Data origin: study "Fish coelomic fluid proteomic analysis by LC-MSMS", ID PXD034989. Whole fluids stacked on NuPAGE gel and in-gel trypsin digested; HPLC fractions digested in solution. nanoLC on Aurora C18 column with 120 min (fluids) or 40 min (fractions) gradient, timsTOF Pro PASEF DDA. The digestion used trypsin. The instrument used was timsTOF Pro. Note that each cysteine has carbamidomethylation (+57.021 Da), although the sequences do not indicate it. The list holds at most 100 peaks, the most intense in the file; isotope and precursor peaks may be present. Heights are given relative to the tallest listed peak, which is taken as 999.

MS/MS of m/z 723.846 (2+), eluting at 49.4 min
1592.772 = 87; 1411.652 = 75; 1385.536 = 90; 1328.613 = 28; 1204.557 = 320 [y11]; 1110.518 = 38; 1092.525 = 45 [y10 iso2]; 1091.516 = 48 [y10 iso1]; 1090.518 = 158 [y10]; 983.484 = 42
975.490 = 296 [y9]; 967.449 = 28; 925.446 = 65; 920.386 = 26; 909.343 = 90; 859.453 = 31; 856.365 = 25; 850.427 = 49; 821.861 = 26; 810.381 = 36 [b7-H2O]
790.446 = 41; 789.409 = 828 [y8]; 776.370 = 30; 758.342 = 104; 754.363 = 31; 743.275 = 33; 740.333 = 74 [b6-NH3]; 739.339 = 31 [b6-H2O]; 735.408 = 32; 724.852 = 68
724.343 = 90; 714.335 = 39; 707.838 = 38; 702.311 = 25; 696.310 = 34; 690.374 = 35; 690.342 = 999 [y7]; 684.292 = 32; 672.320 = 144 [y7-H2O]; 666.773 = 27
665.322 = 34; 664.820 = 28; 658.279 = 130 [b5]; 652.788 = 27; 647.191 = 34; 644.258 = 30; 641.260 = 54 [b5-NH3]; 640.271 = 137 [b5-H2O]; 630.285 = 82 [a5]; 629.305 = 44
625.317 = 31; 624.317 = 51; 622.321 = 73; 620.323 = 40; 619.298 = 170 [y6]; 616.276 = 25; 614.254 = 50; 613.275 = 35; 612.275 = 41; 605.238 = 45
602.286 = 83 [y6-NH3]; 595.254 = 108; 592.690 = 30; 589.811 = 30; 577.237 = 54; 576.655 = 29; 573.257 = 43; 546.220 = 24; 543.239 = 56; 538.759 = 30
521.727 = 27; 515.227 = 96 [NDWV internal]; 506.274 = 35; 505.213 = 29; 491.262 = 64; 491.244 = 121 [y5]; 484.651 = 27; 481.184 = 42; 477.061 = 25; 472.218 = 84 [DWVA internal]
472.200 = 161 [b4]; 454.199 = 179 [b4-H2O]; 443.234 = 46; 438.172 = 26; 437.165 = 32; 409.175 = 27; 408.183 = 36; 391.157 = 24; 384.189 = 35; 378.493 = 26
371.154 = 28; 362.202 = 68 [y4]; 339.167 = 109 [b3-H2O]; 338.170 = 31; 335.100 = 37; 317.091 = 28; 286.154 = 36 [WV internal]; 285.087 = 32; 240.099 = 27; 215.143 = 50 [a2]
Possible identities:
* EINDWVAQETGGK 0.99
Elemental formula: C62H95N17O23 | Calculated mass: 1445.6787 Da | Explained intensity: 60% | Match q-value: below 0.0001 | Neutral mass: 1445.677 Da